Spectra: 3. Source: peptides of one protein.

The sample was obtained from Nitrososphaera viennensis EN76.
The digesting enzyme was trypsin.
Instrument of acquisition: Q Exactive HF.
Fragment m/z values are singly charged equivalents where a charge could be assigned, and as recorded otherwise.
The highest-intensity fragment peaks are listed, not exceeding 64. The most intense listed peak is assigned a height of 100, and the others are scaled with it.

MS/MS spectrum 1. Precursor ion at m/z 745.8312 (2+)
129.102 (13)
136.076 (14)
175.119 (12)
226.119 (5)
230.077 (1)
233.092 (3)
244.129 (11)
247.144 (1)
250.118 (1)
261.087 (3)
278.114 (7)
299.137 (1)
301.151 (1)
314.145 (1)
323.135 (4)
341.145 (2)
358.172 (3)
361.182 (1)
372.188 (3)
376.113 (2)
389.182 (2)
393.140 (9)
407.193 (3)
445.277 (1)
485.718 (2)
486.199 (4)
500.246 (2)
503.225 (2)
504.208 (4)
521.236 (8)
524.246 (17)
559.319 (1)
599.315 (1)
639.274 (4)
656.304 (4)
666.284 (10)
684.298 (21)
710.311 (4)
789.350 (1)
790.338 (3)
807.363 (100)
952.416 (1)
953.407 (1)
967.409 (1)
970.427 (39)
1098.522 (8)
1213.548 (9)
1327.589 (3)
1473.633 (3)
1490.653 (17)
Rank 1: YNDKYPADYADR (prob. 99%)
Labelled peaks: 136.076 (Y immonium), 175.119 (y(1)), 230.077 (int ND), 244.129 (int DK), 250.118 (a(2)), 261.087 (b(2)-17), 278.114 (b(2)), 358.172 (int NDK), 361.182 (y(3)), 376.113 (b(3)-17), 393.140 (b(3)), 407.193 (int DKY), 485.718 (y(8)^2+), 503.225 (b(4)-18), 504.208 (b(4)-17), 521.236 (b(4)), 524.246 (y(4)), 639.274 (y(5)), 656.304 (a(5)), 666.284 (b(5)-18), 684.298 (b(5)), 710.311 (y(6)), 789.350 (y(7)-18), 790.338 (y(7)-17), 807.363 (y(7)), 952.416 (y(8)-18), 953.407 (y(8)-17), 967.409 (b(8)), 970.427 (y(8)), 1098.522 (y(9)), 1213.548 (y(10)), 1327.589 (y(11)), 1490.653 (precursor)

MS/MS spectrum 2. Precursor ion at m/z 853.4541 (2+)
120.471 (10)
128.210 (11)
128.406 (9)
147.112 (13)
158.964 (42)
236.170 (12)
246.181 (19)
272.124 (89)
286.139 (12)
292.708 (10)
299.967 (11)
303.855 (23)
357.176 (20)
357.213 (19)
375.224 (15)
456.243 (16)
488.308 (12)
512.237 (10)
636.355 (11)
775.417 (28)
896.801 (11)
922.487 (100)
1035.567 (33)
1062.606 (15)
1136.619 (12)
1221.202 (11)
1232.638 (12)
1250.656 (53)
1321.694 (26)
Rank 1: VGDLANTIFGTEIEVK (prob. 99%)
Labelled peaks: 147.112 (y(1)), 246.181 (y(2)), 272.124 (b(3)), 286.139 (int GDL), 357.176 (int GDLA), 357.213 (y(3)-18), 375.224 (y(3)), 456.243 (b(5)), 488.308 (y(4)), 775.417 (y(7)), 922.487 (y(8)), 1035.567 (y(9)), 1136.619 (y(10)), 1232.638 (y(11)-18), 1250.656 (y(11)), 1321.694 (y(12))

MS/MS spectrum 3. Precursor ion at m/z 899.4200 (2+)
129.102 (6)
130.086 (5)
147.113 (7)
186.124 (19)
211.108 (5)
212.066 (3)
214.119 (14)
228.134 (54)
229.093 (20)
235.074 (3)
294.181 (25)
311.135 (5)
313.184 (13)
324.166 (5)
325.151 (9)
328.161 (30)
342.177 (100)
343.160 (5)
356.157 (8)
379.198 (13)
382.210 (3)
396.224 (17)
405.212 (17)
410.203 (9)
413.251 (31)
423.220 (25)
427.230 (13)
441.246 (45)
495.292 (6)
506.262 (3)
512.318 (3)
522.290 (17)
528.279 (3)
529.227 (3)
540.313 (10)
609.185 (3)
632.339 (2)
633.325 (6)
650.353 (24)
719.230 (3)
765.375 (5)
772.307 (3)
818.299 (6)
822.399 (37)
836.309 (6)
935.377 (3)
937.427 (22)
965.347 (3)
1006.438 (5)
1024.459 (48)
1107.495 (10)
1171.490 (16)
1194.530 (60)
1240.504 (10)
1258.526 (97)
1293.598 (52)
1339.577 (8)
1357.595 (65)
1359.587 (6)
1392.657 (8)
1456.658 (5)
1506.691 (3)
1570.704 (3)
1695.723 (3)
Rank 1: INNVVSM[+15.9949]SDGDQVEFK (prob. 99%)
Labelled peaks: 129.102 (y(1)-18), 130.086 (y(1)-17), 147.113 (y(1)), 186.124 (int NV-28), 211.108 (b(2)-17), 214.119 (int NV), 228.134 (b(2)), 229.093 (int NN), 235.074 (int SM[+15.9949]), 294.181 (y(2)), 324.166 (b(3)-18), 325.151 (b(3)-17), 328.161 (int NNV), 342.177 (b(3)), 343.160 (int DQV), 405.212 (y(3)-18), 413.251 (a(4)), 423.220 (y(3)), 427.230 (int NNVV), 441.246 (b(4)), 512.318 (a(5)), 522.290 (y(4)), 540.313 (b(5)), 632.339 (y(5)-18), 633.325 (y(5)-17), 650.353 (y(5)), 765.375 (y(6)), 822.399 (y(7)), 937.427 (y(8)), 1006.438 (y(9)-18), 1024.459 (y(9)), 1107.495 (y(10)-64), 1171.490 (y(10)), 1194.530 (y(11)-64), 1240.504 (y(11)-18), 1258.526 (y(11)), 1293.598 (y(12)-64), 1339.577 (y(12)-18), 1357.595 (y(12)), 1392.657 (y(13)-64), 1456.658 (y(13)), 1570.704 (y(14))

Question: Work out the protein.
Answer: Uncharacterized protein (NVIE_016740, A0A060HS03).

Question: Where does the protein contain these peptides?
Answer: INNVVSMSDGDQVEFK (558-573), VGDLANTIFGTEIEVK (793-808), YNDKYPADYADR (1054-1065).

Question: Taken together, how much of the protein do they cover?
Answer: Of 1202 residues, they cover 44 (4%).